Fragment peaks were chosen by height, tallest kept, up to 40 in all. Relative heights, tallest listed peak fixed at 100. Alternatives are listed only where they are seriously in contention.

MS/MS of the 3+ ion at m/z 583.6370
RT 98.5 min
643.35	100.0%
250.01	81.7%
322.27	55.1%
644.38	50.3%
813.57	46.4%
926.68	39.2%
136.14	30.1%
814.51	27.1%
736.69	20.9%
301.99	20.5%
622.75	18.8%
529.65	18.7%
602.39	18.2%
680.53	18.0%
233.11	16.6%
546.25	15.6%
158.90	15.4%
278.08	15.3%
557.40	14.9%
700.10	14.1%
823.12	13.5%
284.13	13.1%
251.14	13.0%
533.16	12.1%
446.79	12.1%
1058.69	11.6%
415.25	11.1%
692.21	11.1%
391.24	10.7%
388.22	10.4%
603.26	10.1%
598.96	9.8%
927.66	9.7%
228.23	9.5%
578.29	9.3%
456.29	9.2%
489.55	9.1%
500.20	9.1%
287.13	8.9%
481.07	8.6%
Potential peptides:
#1 NYLDWMLGIPWGKR 0.99
PTMs: none
Molecular formula: C83H121N21O19S
Explained intensity: 69%
Backbone bonds with an ion: 8 of 13
Precursor neutral mass: 1747.889 Da
Residues whose order the peaks leave open: N1-Y2, G8-I9, W11-R14
Fragment ions:
  546.25 y4
  643.35 y5
  322.27 y5²⁺
  813.57 y7
  926.68 y8
  529.65 y9²⁺
  622.75 y10²⁺
  736.69 y12²⁺
  278.08 b2
  391.24 b3
  692.21 b5
  602.39 b10²⁺
  250.01 a2
  136.14 Imm-Y
  158.90 Imm-W
  644.38 y5 iso1
  814.51 y7 iso1
  927.66 y8 iso1

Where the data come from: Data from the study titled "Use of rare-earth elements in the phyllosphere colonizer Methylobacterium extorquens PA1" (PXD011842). Sample origin: Methylorubrum extorquens PA1. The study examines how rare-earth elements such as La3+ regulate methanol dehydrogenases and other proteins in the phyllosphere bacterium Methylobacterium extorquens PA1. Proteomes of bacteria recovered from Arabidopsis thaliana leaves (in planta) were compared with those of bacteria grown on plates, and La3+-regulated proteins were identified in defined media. Recorded for this sample: strain: PA1; material: bacterial cells. Digestion was done with trypsin. MS instrument: Orbitrap Fusion | fragmentation: HCD. Fragment m/z values are accurate only to about 0.5.